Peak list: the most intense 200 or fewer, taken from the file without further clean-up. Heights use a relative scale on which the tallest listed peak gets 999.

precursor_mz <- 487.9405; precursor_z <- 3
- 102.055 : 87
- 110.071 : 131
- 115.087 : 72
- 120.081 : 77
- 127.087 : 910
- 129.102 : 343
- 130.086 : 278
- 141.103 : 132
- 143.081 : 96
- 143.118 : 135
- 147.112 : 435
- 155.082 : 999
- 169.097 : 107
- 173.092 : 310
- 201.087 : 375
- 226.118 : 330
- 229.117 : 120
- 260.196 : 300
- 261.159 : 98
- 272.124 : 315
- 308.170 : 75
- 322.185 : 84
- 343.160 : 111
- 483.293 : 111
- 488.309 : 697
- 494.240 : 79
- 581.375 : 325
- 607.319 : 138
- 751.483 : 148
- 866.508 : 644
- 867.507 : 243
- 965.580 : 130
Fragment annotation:
102.055,E immonium
110.071,H immonium
115.087,int(AA-CO)
127.087,a2
129.102,y1-H2O
130.086,y1-NH3
141.103,int(PA-CO)
143.081,int(AA)
147.112,y1
155.082,b2
169.097,int(PA)
173.092,int(AE-CO)
201.087,int(AE)
226.118,b3
260.196,y2
272.124,int(AEA)
308.170,int(AVH)
322.185,int(HAI)
343.160,int(AEAA)
483.293,y9(2+)
581.375,y5
751.483,y7
866.508,y8
867.507,y8+i
965.580,y9
Putative IDs:
1. GPAEAAVDAVHAILK	0.99
Chemical formula: C65H108N18O20; Precursor mass error: +0.6 ppm; Share of listed intensity explained: 84%; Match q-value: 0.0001; Order not fixed by the main ion series: G1-P2, E4-A6, A9-V10, H11-I13

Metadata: Proteins were subjected to digestion with trypsin. Measurements were performed with Q Exactive as the instrument.